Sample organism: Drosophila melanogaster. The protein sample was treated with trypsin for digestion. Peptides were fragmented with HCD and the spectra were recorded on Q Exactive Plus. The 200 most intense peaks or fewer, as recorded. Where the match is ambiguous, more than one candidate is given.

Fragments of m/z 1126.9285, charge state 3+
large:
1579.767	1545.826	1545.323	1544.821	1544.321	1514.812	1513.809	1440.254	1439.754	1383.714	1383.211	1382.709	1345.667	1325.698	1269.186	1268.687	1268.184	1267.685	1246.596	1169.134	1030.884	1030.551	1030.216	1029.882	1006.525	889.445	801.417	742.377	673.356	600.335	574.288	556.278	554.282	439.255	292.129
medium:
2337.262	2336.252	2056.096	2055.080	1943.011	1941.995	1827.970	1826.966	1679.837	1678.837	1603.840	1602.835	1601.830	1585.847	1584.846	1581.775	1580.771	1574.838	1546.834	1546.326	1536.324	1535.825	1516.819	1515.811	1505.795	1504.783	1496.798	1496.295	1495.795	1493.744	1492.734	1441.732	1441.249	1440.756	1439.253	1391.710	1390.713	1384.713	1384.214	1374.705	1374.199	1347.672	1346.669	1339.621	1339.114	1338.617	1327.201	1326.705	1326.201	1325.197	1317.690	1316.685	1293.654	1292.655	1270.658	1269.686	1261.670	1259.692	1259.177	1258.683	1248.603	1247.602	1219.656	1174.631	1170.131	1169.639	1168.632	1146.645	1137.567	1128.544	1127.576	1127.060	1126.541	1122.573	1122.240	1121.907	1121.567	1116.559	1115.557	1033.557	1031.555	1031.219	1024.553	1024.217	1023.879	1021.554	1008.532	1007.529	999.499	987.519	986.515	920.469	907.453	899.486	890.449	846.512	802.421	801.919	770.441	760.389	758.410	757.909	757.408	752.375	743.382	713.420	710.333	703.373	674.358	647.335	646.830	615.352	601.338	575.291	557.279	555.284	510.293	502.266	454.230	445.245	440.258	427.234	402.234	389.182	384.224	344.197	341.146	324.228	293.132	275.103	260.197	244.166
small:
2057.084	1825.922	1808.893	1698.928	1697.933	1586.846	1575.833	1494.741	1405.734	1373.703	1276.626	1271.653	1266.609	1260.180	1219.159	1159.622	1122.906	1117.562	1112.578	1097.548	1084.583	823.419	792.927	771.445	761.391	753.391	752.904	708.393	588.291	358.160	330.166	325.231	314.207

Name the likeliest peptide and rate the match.
YQPLIDDPTPAILDELAPVC[Nethylmaleimide]KDFALIGTPK
Reliability: secure, 99%

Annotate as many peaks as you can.
y2 (244.166); b2-NH3 (275.103); b2 (292.129); b2+i (293.132); internal-PLI (324.228); internal-PLI+i (325.231); internal-LDE (358.160); y4-H2O (384.224); b3 (389.182); y4 (402.234); internal-PLID (439.255); internal-PLID+i (440.258); b4 (502.266); internal-PAILD (510.293); internal-PLIDD (554.282); internal-PLIDD+i (555.284); b5 (615.352); y13(2+) (757.408); y13(2+)+i (757.909); y13(2+)+2i (758.410); y14(2+) (792.927); y8 (846.512); y28(3+) (1029.882); y28(3+)+i (1030.216); y28(3+)+2i (1030.551); y28(3+)+3i (1030.884); y19(2+) (1084.583); y21-H2O(2+) (1159.622); y21(2+) (1168.632); y21(2+)+i (1169.134); y21(2+)+2i (1169.639); y21(2+)+3i (1170.131); y22(2+) (1219.159); y22(2+)+i (1219.656); y23-H2O(2+) (1258.683); y23-H2O(2+)+i (1259.177); y23(2+) (1267.685); y23(2+)+i (1268.184); y23(2+)+2i (1268.687); y23(2+)+3i (1269.186); y24-NH3(2+) (1316.685); y11 (1317.690); y24(2+) (1325.197); y24(2+)+i (1325.698); y24(2+)+2i (1326.201); y24(2+)+3i (1326.705); y25-H2O(2+) (1373.703); y25-H2O(2+)+i (1374.199); y25-H2O(2+)+2i (1374.705); y25(2+) (1382.709); y25(2+)+i (1383.211); y25(2+)+2i (1383.714); y25(2+)+3i (1384.214); y26(2+) (1439.253); y26(2+)+i (1439.754); y26(2+)+2i (1440.254); y26(2+)+3i (1440.756); y27(2+) (1495.795); y27(2+)+i (1496.295); y27(2+)+2i (1496.798); y13 (1513.809); y13+i (1514.812); y13+2i (1515.811); y13+3i (1516.819); y28(2+) (1544.321); y28(2+)+i (1544.821); y28(2+)+2i (1545.323); y28(2+)+3i (1545.826); y14 (1584.846); y14+i (1585.847); y14+2i (1586.846); y15 (1697.933); y15+i (1698.928); y16 (1826.966); y16+i (1827.970); y17 (1941.995); y17+i (1943.011); y18 (2055.080); y18+i (2056.096); y18+2i (2057.084); y21 (2336.252); y21+i (2337.262)